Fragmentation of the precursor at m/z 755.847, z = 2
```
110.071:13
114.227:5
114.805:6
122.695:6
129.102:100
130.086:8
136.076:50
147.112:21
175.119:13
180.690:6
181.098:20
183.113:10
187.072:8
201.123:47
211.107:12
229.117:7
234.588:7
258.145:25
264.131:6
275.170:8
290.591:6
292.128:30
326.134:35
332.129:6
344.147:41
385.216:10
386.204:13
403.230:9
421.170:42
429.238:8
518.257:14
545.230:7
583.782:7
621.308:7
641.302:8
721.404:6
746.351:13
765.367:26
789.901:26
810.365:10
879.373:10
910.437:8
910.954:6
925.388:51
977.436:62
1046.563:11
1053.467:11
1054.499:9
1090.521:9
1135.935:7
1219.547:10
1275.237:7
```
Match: YQELPN[Deamidated]SGPPHDR
P(correct): 98%
Modified residues: deamidation on N6 | Molecular formula: C65H95N19O23 | Monoisotopic mass: 1509.6848 Da | Backbone bonds with an ion: 6 of 12 | From protein: Interferon-induced, double-stranded RNA-activated protein kinase (EIF2AK2, P19525) | Protein positions: 27-39 | Neutral mass: 1509.679 Da | Residues the ladder does not order: Y1-Q2, P5-N6, S7-G8, P9-D12
What each peak is:
110.071: immonium H
136.076: immonium Y
175.119: y1
264.131: a2
292.128: b2
421.170: b3
621.308: y5
765.367: y7
977.436: y9
1090.521: y10

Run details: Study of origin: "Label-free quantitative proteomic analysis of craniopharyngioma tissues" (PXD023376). The sample was obtained from Homo sapiens. Sample details: material: tumor tissue; clinical group: adamantinomatous craniopharyngioma. Digestion: trypsin. Spectra were recorded on Q Exactive Plus using HCD fragmentation.